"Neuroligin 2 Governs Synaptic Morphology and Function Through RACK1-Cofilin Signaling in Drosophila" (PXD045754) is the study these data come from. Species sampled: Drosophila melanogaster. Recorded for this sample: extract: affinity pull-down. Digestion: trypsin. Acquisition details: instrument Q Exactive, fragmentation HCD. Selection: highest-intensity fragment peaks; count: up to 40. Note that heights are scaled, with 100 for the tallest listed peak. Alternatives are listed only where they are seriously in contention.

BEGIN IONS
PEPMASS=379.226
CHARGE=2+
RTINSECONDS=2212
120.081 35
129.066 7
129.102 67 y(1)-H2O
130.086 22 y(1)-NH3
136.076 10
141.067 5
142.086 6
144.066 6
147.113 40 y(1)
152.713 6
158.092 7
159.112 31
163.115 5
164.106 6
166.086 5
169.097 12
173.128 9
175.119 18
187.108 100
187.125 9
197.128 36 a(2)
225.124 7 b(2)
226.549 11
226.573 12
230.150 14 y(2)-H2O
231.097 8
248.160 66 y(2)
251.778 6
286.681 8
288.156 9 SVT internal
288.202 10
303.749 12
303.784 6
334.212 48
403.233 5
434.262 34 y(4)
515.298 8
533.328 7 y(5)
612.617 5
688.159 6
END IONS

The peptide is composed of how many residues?
Residue count: 7.

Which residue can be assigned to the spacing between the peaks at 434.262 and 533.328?
The gap comes to 99.066. The residue that fits is valine (V), residue mass 99.068.

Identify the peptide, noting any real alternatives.
[Gln->pyro-Glu]-QLVSVTK
Match confidence: probable, 95%

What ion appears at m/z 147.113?
The peak at m/z 147.113 comes from y(1), that is, the last residue (K), charge 1+.

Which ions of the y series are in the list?
y1, y2, y4 and y5.